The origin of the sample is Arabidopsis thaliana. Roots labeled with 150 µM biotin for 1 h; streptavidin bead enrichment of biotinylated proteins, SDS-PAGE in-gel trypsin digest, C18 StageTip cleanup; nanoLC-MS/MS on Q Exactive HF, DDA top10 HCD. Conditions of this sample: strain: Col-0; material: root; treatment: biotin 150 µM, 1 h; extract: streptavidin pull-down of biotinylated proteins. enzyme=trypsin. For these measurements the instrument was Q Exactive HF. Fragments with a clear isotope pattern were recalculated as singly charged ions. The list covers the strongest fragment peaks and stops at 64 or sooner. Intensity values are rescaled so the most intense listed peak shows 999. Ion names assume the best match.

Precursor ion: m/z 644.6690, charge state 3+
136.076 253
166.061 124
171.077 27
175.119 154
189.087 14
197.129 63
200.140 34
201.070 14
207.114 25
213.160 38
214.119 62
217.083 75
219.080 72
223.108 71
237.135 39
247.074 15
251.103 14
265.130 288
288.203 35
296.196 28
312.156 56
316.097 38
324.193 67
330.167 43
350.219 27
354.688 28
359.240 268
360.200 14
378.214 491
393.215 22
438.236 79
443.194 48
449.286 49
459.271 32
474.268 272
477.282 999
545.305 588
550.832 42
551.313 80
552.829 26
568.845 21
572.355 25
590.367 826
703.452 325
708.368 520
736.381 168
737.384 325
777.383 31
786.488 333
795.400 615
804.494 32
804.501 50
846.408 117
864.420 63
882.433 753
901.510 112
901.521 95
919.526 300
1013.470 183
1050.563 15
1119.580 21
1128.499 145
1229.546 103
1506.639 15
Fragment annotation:
- 175.119: y1
- 288.203: y2
- 359.240: y3
- 474.268: y4
- 545.305: y5
- 708.368: y6
- 354.688: y6++
- 795.400: y7
- 882.433: y8
- 1013.470: y9
- 1128.499: y10
- 1229.546: y11
- 166.061: b1
- 265.130: b2
- 378.214: b3
- 477.282: b4
- 590.367: b5
- 703.452: b6
- 804.501: b7
- 919.526: b8
- 1050.563: b9
- 777.383: y7-H2O
- 864.420: y8-H2O
- 360.200: b3-H2O
- 459.271: b4-H2O
- 572.355: b5-H2O
- 786.488: b7-H2O
- 901.510: b8-H2O
- 1119.580: b10-H2O
- 237.135: a2
- 350.219: a3
- 449.286: a4
- 189.087: internal TD-CO
- 201.070: internal MS-H2O
- 213.160: internal VL
- 217.083: internal TD
- 219.080: internal MS
- 223.108: internal SY-CO
- 247.074: internal DM
- 251.103: internal SY
- 312.156: internal LTD-H2O
- 330.167: internal LTD
- 136.076: immonium Y
Candidate: [Formyl]-HVLVILTDMSSYADALR (confidence 0.85); alternatively other (confidence 0.15)
Molecular formula: C85H138N22O27S
Monoisotopic mass: 1930.9822 Da
Intensity explained: 86%
Bond coverage: 16 of 16
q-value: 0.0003
Precursor neutral mass: 1930.985 Da
Order taken from the database: none